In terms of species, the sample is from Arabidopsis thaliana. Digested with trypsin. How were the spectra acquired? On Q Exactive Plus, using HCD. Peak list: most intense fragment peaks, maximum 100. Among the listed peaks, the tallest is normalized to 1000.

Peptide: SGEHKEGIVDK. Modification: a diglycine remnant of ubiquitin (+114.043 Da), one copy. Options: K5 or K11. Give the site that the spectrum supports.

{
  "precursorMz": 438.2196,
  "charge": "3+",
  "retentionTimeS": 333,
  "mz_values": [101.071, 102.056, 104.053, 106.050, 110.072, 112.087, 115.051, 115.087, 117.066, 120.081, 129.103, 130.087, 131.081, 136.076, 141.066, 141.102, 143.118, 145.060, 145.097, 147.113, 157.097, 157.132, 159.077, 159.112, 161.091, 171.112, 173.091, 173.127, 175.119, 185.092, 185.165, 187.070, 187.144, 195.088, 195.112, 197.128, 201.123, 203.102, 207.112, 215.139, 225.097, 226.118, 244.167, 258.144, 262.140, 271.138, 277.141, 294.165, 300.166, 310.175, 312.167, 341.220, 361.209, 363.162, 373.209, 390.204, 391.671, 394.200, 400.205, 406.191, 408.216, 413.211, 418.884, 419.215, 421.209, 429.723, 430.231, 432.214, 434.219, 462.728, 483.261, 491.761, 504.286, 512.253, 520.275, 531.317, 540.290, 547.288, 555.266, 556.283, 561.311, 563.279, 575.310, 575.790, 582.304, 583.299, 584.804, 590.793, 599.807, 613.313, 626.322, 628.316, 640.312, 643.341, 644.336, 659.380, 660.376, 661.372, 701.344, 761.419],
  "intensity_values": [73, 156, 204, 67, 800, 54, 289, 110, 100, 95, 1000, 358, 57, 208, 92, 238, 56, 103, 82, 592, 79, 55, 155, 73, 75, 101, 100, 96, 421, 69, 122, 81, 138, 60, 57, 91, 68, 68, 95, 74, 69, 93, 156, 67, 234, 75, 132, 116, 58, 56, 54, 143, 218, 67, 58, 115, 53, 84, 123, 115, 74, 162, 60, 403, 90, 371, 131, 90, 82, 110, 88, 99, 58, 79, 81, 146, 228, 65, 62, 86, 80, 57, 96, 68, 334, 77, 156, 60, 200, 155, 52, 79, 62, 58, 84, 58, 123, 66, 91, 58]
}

The site is K5: SGEHK[GG]EGIVDK. Ion evidence (y1 at 147.113, y2 at 262.140 and y3 at 361.209) fits K5, not K11.

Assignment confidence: 95%
Peak annotations: 102.056 Imm-E; 110.072 Imm-H; 117.066 a2; 129.103 y1-18; 130.087 y1-17; 145.060 b2; 147.113 y1; 262.140 y2; 361.209 y3; 390.204 y9^3; 391.671 b6^2; 432.214 parent-18^3; 520.275 y8^2; 531.317 y5; 575.790 y9-18^2; 584.804 y9^2; 613.313 y10^2; 643.341 y6-17